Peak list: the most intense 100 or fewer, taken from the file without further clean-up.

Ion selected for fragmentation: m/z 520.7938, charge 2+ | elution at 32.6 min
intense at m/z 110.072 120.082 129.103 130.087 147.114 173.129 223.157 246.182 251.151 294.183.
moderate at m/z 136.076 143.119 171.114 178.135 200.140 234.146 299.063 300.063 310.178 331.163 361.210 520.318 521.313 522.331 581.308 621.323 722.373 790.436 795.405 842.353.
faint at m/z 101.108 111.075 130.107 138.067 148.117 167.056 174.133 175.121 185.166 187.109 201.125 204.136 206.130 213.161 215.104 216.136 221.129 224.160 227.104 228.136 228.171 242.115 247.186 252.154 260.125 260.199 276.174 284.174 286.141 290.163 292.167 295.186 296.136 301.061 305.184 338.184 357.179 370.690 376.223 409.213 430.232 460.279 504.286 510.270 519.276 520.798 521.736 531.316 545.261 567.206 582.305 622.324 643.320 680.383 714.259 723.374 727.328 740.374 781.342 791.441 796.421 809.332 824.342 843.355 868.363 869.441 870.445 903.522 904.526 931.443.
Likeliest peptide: HLSTAAVDVK
Posterior probability: 99%
Modifications: none
Elemental formula: C45H77N13O15
Calculated monoisotopic mass: 1039.5662 Da
Intensity explained: 57%
Source protein: Mitochondrial outer membrane protein porin (POR1, P83781)
Position in protein: 23-32
Organism: Candida albicans
Measured neutral mass: 1039.573 Da
Marked peaks: 147.114 -> y1, 246.182 -> y2, 361.210 -> y3, 460.279 -> y4, 531.316 -> y5, 790.436 -> y8, 903.522 -> y9, 251.151 -> b2, 338.184 -> b3, 510.270 -> b5, 581.308 -> b6, 680.383 -> b7, 795.405 -> b8, 129.103 -> y1-H2O, 130.087 -> y1-NH3, 228.171 -> y2-H2O, 223.157 -> a2, 143.119 -> internal AV-CO, 171.114 -> internal AV, 173.129 -> internal LS-CO, 187.109 -> internal VD-CO, 201.125 -> internal LS, 215.104 -> internal VD, 242.115 -> internal STA-H2O, 260.125 -> internal STA, 286.141 -> internal AVD, 331.163 -> internal STAA, 357.179 -> internal AAVD, 101.108 -> imm(K), 110.072 -> imm(H), 111.075 -> imm(H) M+1, 130.107 -> y1-H2O M+1, 148.117 -> y1 M+1, 174.133 -> internal LS-CO M+1, 224.160 -> a2 M+1, 247.186 -> y2 M+1, 252.154 -> b2 M+1, 791.441 -> y8 M+1, 904.526 -> y9 M+1

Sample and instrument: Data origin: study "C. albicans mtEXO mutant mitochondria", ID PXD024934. The sample is from Candida albicans. Experimental condition: material: isolated mitochondria; extract: FASP trypsin digest. Protease used: trypsin. The spectra come from LTQ Orbitrap Elite, and fragmentation was by HCD.